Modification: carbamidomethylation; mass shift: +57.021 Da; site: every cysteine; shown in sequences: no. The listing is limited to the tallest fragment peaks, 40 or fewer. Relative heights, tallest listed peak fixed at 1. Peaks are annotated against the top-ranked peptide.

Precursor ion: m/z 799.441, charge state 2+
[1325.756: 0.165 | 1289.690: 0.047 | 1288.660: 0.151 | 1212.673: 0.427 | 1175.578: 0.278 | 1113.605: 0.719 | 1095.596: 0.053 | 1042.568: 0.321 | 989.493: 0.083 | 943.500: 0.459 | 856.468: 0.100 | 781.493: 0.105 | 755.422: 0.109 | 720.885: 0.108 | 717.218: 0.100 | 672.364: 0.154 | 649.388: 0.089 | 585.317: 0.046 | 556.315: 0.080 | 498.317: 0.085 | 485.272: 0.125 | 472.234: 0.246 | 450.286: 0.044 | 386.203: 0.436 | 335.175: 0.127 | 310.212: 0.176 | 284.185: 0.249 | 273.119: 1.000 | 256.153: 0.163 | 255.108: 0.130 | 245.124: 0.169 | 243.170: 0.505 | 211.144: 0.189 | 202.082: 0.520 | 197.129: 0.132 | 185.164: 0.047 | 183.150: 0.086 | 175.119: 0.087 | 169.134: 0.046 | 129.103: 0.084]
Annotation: 335.175 = y3+; 472.234 = y4+; 585.317 = y5+; 755.422 = y7+; 856.468 = y8+; 943.500 = y9+; 1042.568 = y10+; 1113.605 = y11+; 1212.673 = y12+; 1325.756 = y13+; 202.082 = b2+; 273.119 = b3+; 386.203 = b4+; 485.272 = b5+; 556.315 = b6+; 129.103 = y1-H2O+; 1095.596 = y11-H2O+; 255.108 = b3-H2O+; 245.124 = a3+
Possible sequences:
#1 NSALVAVSTGLLHGMK (prob. 99%)
Chemical formula: C69H120N20O21S
Explained intensity: 65%
Protein match: Protease HtpX homolog (htpX, Q1DEU3)
Position in protein: 127-142
Species: Myxococcus xanthus
Neutral mass: 1596.867 Da
Order not shown by the fragments: N1-S2, G10-L11, G14-K16

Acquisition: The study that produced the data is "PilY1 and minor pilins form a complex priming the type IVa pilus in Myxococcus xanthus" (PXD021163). Sampled organism(s): Myxococcus xanthus DK 1622. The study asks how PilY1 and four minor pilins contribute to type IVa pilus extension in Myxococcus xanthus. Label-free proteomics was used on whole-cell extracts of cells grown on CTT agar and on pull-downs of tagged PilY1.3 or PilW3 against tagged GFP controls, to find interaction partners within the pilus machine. Conditions of this sample: strain: DK1622 derivative. The enzyme used for digestion was trypsin. The instrument used was Q Exactive.